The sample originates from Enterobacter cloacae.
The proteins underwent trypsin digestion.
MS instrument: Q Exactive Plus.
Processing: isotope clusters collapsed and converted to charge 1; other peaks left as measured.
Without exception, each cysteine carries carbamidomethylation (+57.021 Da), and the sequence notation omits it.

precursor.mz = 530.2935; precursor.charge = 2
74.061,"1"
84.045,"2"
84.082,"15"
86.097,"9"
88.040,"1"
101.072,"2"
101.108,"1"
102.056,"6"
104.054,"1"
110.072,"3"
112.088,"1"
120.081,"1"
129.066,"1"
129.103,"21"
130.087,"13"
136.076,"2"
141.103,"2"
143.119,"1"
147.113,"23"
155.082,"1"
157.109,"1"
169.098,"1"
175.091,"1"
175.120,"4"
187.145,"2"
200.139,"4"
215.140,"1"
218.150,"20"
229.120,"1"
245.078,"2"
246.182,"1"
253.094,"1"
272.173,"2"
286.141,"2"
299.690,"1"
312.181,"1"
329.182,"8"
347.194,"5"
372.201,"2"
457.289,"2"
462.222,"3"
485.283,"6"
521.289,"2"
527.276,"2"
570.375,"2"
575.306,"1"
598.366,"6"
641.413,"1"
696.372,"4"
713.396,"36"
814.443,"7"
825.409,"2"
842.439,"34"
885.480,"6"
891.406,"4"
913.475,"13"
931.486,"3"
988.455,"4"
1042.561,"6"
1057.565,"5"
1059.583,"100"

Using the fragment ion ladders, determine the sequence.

The uncharged mass of the precursor at m/z 530.2935 (2+) is 1058.572 Da.

y series (read from the C-terminus; start 19.018, water plus a proton):
y1 147.113: +128.095 = K
y2 218.150: +71.037 = A
y3 347.194: +129.044 = E
y4 462.222: +115.028 = D
y5 575.306: +113.084 = L/I
From: last y ion; to: whole peptide (MH+); difference: 484.27 = an open gap

b ions read from the N-terminal end; the starting point is a proton (1.007):
b? 372.201: +371.194 = an open gap
b? 485.283: +113.082 = L/I
b? 598.366: +113.083 = L/I
b? 713.396: +115.030 = D
b? 842.439: +129.043 = E
b? 913.475: +71.036 = A
Gap between the last b ion and the whole peptide (MH+, less water): 128.09 = K

Partial sequence: [371.194]LLDEAK. Read L as L or I.

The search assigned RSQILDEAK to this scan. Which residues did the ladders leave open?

371.194: RSQ, 371.192 by calculation
Whole peptide: calculated 1058.572 Da, measured 1058.572.

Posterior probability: 99%
Peak labels:
E-H2O immonium	84.045
K-NH3 immonium	84.082
L/I immonium	86.097
D immonium	88.040
Q immonium	101.072
K immonium	101.108
E immonium	102.056
R-NH3 immonium	112.088
y1-H2O	129.103
y1-NH3	130.087
y1	147.113
y2-H2O	200.139
y2	218.150
internal LD	229.120
internal DE	245.078
b5 2+	299.690
y3-H2O	329.182
y3	347.194
b3	372.201
a4	457.289
y4	462.222
b4	485.283
p-H2O 2+	521.289
a5	570.375
y5	575.306
b5	598.366
b6-NH3	696.372
b6	713.396
a7	814.443
b7-NH3	825.409
b7	842.439
a8	885.480
b8	913.475
p	1059.583